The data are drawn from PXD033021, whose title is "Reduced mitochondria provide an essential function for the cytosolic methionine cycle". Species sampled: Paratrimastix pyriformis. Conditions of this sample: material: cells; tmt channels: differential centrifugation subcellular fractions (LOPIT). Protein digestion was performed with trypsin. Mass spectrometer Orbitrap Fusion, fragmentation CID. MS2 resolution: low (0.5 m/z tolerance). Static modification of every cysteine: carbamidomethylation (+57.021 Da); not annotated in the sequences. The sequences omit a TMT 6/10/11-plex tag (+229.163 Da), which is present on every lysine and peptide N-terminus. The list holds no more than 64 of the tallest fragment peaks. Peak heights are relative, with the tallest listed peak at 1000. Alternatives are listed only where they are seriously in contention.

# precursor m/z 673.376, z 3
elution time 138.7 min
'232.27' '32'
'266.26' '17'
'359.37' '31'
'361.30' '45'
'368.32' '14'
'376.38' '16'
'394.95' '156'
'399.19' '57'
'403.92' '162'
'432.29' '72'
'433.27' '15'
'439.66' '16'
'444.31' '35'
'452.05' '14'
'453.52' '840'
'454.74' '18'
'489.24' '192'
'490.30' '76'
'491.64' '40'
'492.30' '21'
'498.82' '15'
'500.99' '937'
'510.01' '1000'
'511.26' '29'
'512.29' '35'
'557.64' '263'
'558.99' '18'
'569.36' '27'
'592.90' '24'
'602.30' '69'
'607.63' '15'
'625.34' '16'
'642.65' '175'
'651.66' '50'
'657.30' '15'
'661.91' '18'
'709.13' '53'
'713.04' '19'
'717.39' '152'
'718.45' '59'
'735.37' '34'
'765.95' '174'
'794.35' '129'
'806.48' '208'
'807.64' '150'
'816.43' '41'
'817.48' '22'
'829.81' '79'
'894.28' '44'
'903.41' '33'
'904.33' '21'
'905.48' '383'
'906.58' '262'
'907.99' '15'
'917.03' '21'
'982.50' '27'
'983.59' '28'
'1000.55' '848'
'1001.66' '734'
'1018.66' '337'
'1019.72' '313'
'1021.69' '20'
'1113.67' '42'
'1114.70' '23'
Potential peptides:
1) FLSGTAVLPSVDLGAEGR (prob. 99%)
Elemental formula: C87[13C]4H149N22[15N]O28
Calculated monoisotopic mass: 2017.1047 Da
Intensity explained: 73%
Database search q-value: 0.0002
Protein's organism: Paratrimastix pyriformis
Precursor neutral mass: 2017.106 Da
Order not shown by the fragments: F1-T5, G17-R18
Fragment ions: 232.27 y2; 361.30 y3; 403.92 b6^2; 432.29 y4; 433.27 y4+i; 453.52 b7^2; 489.24 y5; 500.99 y10^2; 510.01 b8^2; 557.64 y11^2; 592.90 b10-H2O^2; 602.30 y6; 642.65 y13^2 or b11-H2O^2; 709.13 b12^2; 717.39 y7; 718.45 y7+i; 735.37 b5; 794.35 b14^2; 806.48 b6; 816.43 y8; 817.48 y8+i; 903.41 y9; 904.33 y9+i; 905.48 b7; 906.58 b7+i; 982.50 y10-H2O; 1000.55 y10; 1018.66 b8; 1113.67 y11; 1114.70 y11+i